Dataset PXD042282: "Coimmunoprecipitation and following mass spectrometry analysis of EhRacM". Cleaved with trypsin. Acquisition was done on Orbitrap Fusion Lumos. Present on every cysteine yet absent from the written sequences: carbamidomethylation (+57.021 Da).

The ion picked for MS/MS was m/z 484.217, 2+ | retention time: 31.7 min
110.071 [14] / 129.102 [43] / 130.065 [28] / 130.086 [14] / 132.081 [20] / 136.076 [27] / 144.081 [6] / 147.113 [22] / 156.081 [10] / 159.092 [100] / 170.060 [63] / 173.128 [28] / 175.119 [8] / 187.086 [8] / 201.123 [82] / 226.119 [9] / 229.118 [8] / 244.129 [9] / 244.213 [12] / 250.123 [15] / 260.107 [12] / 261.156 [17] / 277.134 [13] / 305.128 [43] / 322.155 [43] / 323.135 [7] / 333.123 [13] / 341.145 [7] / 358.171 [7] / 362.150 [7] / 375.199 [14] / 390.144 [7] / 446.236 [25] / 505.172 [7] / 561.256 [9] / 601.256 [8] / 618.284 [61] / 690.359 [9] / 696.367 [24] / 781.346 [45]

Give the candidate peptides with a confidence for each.
WYGDANNK - 99%

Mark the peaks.
129.102	y1-18
130.086	y1-17
136.076	imm(Y)
147.113	y1
159.092	imm(W)
244.129	y2-17
261.156	y2
322.155	a2
358.171	y3-17
375.199	y3
446.236	y4
601.256	y6-17
618.284	y6
781.346	y7

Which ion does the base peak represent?
At m/z 159.092 the ion is imm(W), which denotes the immonium ion of tryptophan.